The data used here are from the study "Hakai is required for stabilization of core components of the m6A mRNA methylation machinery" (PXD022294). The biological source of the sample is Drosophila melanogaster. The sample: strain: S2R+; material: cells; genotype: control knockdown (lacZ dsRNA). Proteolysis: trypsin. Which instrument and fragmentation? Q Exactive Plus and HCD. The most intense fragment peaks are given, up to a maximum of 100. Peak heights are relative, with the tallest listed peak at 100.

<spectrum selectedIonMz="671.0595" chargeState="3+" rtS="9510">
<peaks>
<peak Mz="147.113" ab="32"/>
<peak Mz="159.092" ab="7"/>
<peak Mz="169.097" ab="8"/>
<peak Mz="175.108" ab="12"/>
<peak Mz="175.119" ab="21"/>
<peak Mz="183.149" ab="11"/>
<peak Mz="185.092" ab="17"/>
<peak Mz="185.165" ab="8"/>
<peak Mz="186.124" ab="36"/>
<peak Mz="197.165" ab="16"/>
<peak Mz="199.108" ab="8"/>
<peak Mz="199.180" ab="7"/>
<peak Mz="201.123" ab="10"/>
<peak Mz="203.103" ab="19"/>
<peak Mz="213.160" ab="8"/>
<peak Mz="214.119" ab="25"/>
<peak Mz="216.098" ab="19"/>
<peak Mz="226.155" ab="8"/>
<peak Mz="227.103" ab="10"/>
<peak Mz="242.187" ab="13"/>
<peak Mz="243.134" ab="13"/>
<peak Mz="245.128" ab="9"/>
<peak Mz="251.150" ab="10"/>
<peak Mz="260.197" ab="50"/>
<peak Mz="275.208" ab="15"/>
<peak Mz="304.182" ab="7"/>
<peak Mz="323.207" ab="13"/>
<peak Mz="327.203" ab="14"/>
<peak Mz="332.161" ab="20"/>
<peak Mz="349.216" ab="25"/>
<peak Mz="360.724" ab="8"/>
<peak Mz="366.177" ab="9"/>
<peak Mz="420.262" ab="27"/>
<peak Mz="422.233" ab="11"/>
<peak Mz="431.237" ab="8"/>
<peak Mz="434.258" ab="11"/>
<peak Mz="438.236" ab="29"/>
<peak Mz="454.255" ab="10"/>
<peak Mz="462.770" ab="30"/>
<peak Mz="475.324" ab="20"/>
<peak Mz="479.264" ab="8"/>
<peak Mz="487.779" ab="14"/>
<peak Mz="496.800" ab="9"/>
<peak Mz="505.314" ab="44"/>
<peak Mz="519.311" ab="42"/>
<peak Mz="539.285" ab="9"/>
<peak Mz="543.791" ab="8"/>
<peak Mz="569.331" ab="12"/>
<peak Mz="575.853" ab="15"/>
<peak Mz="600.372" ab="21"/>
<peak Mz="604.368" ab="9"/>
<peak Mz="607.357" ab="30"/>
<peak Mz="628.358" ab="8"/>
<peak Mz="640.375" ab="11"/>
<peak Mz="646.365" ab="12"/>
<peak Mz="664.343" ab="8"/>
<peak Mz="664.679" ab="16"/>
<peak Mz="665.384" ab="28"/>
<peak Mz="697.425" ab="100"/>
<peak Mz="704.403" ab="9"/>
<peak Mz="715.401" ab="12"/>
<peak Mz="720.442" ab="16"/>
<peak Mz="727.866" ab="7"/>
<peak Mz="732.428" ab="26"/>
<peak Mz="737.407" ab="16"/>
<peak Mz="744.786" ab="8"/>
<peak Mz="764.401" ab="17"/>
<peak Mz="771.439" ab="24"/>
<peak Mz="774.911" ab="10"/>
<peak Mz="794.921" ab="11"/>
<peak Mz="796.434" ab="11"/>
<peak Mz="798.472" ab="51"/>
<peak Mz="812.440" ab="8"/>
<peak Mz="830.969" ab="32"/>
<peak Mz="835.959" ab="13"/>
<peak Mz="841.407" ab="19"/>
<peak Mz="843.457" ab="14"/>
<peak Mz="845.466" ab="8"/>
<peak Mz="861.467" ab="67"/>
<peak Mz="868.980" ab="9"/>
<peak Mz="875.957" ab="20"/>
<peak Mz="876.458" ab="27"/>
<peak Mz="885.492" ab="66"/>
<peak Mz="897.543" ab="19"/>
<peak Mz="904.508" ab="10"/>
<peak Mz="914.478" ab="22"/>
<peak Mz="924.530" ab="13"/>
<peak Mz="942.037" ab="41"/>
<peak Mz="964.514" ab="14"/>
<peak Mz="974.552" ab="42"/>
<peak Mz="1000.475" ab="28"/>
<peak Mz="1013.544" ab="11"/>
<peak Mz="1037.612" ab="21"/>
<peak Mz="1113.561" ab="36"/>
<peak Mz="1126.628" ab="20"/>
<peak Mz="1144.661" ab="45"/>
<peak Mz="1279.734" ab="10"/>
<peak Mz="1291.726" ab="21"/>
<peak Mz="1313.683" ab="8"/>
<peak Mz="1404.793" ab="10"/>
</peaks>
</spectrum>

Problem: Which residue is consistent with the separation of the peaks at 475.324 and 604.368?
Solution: The separation is 129.044, consistent with glutamate (E) at residue mass 129.043.

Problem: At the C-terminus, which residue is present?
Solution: Lysine, K.

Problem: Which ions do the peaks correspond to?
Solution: 147.113: y1, 275.208: y2, 475.324: y4, 604.368: y5, 732.428: y6, 861.467: y7, 431.237: y7++, 974.552: y8, 487.779: y8++, 1144.661: y10, 1291.726: y11, 646.365: y11++, 771.439: y13++, 835.959: y14++, 885.492: y15++, 942.037: y16++, 628.358: y16+++, 242.187: b2, 607.357: b5, 304.182: b5++, 720.442: b6, 360.724: b6++, 434.258: b7++, 924.530: b8, 462.770: b8++, 1037.612: b9, 519.311: b9++, 575.853: b10++, 1279.734: b11, 640.375: b11++, 704.403: b12++, 812.440: b14++, 868.980: b15++, 715.401: y6-NH3, 843.457: y7-H2O, 422.233: y7-H2O++, 479.264: y8-NH3++, 454.255: b8-NH3++, 665.384: precursor-NH3+++, 185.165: int. IV-CO, 201.123: int. SI, 213.160: int. IV, 243.134: int. LE, 251.150: int. HL, 366.177: int. VEH

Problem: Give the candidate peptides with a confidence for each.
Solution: KIVEHLFGLLEQESIKK (very high)
Likely co-fragmented peptide: TTFPFKDYIVTPPKDLK (3+), giving 203.103: b2, 260.197: y2, 600.372: y5, 697.425: y6, 798.472: y7, 897.543: y8, 1000.475: b8, 1113.561: b9, 1313.683: b11